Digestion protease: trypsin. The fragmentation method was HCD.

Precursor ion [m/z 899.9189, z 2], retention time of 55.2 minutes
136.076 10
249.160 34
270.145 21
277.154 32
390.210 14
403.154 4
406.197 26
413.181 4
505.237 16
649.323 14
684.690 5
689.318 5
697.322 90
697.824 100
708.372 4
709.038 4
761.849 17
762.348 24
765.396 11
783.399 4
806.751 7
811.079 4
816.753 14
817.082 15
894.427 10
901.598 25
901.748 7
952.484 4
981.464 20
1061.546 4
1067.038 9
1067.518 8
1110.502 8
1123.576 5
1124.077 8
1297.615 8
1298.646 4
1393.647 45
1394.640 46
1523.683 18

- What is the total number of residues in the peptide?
  14 residues in total.

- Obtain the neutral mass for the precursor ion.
  1797.823 Da [(m/z − 1.00728) × 2].

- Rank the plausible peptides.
  YIQ[Deamidated]PWESEFIDSQR (confidence 0.99)

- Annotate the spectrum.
  136.076 [imm. Y]; 249.160 [a2]; 277.154 [b2]; 390.210 [y3]; 406.197 [b3]; 413.181 [internal-Q[Deamidated]PW]; 505.237 [y4]; 689.318 [b5]; 697.322 [y11^2]; 697.824 [y11^2+i]; 761.849 [y12^2]; 762.348 [y12^2+i]; 765.396 [y6]; 894.427 [y7]; 981.464 [y8]; 1110.502 [y9]; 1393.647 [y11]; 1394.640 [y11+i]

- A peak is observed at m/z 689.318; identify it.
  Ion: b5. m/z: 689.318. Corresponds to the first 5 residues (YIQPW), charge 1+.

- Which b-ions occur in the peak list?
  b2, b3 and b5.

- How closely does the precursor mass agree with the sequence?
  m/z calculated: 899.9178. Resulting error: +1.3 ppm.

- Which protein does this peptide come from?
  Pre-mRNA-processing-splicing factor 8 (PRPF8, Q6P2Q9), residues 1371 to 1384.